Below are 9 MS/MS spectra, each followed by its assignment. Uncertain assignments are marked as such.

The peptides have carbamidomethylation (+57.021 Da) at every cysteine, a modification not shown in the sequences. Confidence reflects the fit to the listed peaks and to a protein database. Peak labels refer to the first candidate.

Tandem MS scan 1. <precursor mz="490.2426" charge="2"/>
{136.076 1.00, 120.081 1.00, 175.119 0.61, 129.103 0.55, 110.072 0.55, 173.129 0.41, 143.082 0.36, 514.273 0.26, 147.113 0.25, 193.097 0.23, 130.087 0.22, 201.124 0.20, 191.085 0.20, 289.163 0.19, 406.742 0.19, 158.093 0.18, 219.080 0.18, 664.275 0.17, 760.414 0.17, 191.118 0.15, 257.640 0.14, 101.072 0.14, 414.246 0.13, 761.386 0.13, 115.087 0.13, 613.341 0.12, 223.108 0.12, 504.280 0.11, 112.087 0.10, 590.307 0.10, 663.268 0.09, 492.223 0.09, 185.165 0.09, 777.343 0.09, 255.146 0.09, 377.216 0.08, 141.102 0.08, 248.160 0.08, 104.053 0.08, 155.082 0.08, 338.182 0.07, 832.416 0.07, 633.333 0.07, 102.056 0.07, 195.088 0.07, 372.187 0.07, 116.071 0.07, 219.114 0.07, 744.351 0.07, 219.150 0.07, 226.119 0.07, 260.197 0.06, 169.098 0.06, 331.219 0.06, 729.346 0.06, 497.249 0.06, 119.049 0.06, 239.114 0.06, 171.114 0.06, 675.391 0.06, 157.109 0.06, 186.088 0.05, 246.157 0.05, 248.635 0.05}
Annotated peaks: nothing assigned
Peptide matches: no peptide assigned

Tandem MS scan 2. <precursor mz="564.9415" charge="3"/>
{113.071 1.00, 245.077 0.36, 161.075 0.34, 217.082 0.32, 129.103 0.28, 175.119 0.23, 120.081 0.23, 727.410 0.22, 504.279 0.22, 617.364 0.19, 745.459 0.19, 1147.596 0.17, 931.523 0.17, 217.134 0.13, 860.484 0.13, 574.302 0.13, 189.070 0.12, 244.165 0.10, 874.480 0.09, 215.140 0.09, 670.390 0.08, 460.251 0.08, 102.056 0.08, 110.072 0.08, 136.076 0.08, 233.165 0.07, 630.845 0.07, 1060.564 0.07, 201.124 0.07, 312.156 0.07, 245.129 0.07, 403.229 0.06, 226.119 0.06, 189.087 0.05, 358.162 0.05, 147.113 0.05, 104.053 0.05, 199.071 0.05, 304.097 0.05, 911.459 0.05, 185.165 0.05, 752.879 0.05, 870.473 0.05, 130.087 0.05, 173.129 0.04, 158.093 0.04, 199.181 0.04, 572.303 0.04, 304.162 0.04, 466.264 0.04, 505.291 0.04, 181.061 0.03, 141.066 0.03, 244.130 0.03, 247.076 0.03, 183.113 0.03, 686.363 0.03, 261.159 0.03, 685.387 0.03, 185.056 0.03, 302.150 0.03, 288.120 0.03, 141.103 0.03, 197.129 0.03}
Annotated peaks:
y1	175.119
y11^2	630.845
y13^2	752.879
b2	189.087
y1-NH3	158.093
y12-H2O^2	686.363
E immonium	102.056
F immonium	120.081
Peptide matches:
1. TSDENVQAEAARFVR [0.65]

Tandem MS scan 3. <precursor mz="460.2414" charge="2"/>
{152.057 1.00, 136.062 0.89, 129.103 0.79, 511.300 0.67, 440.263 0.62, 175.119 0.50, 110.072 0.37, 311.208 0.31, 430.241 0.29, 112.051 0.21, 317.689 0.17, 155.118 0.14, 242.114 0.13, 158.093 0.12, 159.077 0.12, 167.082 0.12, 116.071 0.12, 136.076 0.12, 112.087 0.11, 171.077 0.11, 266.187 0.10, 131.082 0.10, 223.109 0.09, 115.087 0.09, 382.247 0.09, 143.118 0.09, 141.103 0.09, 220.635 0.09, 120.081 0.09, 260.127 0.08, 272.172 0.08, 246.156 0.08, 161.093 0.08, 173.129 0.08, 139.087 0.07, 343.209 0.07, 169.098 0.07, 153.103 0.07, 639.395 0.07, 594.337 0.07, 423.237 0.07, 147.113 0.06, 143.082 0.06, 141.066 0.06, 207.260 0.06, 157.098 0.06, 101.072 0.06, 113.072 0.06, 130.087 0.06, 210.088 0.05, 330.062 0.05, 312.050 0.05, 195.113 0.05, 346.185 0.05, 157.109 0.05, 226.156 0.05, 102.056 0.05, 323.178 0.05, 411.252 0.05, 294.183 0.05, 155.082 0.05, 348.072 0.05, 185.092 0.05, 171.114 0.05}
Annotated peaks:
y1	175.119
y2	246.156
y3	343.209
y4	440.263
y4^2	220.635
y5	511.300
y6	639.395
y1-H2O	157.109
y1-NH3	158.093
y4-NH3	423.237
b3-H3PO4	311.208
b4-H3PO4	382.247
precursor-H3PO4^2	411.252
R-NH3 immonium	112.087
Peptide matches:
1. S[Phospho]LKAPPAR [0.98]
Species: Neurospora crassa

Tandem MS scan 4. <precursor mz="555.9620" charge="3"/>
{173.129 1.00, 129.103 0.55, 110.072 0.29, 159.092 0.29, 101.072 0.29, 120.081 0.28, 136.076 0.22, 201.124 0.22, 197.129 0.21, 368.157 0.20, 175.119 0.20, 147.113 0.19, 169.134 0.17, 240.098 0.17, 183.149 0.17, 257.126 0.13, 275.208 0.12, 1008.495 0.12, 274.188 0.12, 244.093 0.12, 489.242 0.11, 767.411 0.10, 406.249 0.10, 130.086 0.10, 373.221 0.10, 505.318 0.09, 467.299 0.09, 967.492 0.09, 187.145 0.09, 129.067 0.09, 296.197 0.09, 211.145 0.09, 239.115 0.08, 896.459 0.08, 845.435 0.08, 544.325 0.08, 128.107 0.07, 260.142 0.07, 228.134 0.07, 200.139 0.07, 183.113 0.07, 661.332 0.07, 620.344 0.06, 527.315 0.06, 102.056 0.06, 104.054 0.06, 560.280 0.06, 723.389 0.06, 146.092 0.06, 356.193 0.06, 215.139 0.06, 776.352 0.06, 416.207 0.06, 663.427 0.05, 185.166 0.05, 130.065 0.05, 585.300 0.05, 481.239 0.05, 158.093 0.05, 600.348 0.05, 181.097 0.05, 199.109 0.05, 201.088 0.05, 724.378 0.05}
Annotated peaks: nothing assigned
Peptide matches: no confident match

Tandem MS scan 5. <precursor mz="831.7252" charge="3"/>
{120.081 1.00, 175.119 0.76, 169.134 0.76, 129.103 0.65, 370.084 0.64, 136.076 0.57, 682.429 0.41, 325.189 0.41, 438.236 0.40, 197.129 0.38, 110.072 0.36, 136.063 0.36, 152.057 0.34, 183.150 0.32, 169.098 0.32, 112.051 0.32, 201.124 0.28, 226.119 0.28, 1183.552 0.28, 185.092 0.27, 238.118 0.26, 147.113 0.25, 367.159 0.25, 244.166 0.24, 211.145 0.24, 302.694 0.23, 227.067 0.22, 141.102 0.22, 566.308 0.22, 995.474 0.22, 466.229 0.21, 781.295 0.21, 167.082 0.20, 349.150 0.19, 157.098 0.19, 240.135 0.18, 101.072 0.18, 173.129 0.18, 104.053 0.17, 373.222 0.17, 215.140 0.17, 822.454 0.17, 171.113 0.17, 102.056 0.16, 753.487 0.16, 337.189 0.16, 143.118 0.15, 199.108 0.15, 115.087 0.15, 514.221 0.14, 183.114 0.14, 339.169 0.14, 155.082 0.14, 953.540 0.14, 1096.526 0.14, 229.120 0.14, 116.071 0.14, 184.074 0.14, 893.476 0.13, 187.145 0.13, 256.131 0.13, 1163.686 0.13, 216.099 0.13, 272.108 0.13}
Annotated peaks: nothing assigned
Peptide matches: unidentified

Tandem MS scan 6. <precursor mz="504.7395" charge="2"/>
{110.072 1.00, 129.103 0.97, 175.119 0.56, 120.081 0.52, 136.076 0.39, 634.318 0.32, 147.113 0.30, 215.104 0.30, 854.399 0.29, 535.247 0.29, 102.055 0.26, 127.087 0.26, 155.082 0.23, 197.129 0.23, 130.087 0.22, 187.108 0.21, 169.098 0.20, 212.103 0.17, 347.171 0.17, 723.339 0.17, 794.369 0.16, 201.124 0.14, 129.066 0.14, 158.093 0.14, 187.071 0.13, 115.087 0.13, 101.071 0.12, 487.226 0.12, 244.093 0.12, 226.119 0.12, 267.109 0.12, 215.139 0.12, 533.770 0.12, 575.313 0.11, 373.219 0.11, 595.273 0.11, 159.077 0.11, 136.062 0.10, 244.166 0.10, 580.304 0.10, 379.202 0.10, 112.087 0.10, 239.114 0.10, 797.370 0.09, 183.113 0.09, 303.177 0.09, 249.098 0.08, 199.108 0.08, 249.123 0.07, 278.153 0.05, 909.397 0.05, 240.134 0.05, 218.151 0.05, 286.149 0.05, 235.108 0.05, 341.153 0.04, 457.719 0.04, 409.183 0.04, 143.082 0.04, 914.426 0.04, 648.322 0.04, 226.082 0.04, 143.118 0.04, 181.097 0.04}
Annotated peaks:
y1	147.113
y2	278.153
y3	379.202
y5	595.273
y7	723.339
y8	794.369
y9	909.397
b2	215.104
y1-H2O	129.103
y1-NH3	130.087
a2	187.108
Peptide matches:
1. VDAGATDTMK [0.95]
Species: Neurospora crassa

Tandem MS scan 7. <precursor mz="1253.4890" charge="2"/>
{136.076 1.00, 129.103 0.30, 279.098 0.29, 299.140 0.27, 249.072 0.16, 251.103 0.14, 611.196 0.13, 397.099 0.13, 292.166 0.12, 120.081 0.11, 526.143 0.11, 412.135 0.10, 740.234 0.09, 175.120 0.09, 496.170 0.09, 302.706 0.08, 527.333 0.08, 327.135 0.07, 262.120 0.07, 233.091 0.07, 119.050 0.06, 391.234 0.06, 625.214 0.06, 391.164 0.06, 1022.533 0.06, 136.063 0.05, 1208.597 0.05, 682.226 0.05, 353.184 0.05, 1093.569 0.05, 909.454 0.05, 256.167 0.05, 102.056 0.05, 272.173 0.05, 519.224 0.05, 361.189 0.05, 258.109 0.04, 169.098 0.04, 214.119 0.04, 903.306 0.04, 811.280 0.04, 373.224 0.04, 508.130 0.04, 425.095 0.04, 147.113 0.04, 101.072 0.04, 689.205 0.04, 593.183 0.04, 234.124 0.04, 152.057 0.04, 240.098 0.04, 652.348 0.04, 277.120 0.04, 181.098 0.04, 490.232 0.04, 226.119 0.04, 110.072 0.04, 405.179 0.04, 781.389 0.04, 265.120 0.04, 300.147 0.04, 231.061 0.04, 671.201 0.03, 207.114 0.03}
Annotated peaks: nothing assigned
Peptide matches: no peptide assigned

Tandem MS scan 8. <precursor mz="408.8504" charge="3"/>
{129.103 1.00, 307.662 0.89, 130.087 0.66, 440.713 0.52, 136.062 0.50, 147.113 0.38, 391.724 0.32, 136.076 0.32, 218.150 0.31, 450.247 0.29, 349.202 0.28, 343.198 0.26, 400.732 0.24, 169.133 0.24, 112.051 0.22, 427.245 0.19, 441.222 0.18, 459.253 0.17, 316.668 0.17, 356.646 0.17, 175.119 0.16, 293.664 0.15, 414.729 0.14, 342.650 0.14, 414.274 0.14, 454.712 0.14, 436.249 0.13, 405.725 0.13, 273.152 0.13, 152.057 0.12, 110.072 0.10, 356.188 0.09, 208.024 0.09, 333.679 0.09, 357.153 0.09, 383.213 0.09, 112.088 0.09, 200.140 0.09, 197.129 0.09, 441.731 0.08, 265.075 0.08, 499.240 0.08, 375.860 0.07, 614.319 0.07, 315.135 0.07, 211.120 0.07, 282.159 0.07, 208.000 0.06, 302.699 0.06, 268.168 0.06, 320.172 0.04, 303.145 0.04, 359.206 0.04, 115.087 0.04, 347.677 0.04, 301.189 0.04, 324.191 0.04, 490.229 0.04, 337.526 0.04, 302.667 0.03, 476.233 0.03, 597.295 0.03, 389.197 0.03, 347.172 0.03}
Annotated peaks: nothing assigned
Peptide matches: no peptide assigned

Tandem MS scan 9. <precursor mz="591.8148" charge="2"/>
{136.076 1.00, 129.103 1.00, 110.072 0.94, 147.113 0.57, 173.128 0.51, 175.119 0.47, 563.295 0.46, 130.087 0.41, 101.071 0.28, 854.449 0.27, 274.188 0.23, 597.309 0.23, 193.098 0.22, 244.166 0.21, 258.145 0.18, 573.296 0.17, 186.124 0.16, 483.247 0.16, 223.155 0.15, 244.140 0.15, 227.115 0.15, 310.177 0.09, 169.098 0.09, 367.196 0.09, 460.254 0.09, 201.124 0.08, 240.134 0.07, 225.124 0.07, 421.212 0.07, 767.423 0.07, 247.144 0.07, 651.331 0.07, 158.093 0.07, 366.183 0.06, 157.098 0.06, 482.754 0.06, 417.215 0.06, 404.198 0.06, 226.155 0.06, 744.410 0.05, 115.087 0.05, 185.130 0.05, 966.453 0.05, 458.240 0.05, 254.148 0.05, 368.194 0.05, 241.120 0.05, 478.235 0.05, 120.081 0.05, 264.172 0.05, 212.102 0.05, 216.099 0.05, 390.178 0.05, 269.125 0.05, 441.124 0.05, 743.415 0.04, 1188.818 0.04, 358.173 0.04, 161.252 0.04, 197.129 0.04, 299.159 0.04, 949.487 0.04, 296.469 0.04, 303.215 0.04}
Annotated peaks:
y1	175.119
y2	274.188
y4	460.254
y5	597.309
y5^2	299.159
y7	767.423
y8	854.449
b2	201.124
y1-NH3	158.093
y9-H2O^2	482.754
y9-NH3^2	483.247
a2	173.128
SGI-H2O internal	240.134
SGI internal	258.145
Q immonium	101.071
H immonium	110.072
Peptide matches:
1. SIQSGIHGEVR [0.90]
Species: Neurospora crassa

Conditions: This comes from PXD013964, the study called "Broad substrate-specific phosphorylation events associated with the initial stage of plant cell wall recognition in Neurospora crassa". Species of origin: Neurospora crassa. Enzyme used for proteolysis: trypsin. MS/MS acquired on Q Exactive.